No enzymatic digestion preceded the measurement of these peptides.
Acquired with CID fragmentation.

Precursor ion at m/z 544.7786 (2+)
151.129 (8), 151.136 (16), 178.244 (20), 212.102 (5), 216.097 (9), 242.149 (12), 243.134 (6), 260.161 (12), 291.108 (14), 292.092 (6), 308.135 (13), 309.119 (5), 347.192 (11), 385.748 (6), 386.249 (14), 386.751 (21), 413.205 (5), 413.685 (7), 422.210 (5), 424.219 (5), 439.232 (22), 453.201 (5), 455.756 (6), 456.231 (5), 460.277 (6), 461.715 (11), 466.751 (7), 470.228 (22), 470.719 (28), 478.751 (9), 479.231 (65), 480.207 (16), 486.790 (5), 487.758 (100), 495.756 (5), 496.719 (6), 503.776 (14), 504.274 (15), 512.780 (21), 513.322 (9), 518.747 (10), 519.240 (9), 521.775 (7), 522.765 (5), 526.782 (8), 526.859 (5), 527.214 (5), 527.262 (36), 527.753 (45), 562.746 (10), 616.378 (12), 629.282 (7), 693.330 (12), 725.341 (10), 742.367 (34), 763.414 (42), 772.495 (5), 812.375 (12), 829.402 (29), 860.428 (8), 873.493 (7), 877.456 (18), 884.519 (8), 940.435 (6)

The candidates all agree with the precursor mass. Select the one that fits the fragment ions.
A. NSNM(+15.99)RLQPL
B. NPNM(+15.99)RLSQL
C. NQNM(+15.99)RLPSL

It's B: NPNM(+15.99)RLSQL. Match counts for b and y ions: 2 for A, 13 for B and 2 for C.

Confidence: confident, 99%
Labelled peaks: {"487.758": "y8^2+", "479.231": "b8^2+", "763.414": "y6", "742.367": "b6", "829.402": "b7", "470.719": "b8-NH3^2+", "470.228": "b8-H2O^2+", "439.232": "y7^2+", "512.780": "p-CH4SO^2+", "877.456": "y7", "308.135": "b3-H2O", "616.378": "y5", "812.375": "b7-NH3", "260.161": "y2", "242.149": "y2-H2O", "347.192": "y3", "725.341": "b6-NH3", "478.751": "y8-H2O^2+", "216.097": "int SQ", "860.428": "y7-NH3", "629.282": "b5", "455.756": "y8-CH4SO^2+", "243.134": "y2-NH3", "940.435": "b8-NH3", "460.277": "y4", "309.119": "b3-NH3", "212.102": "b2"}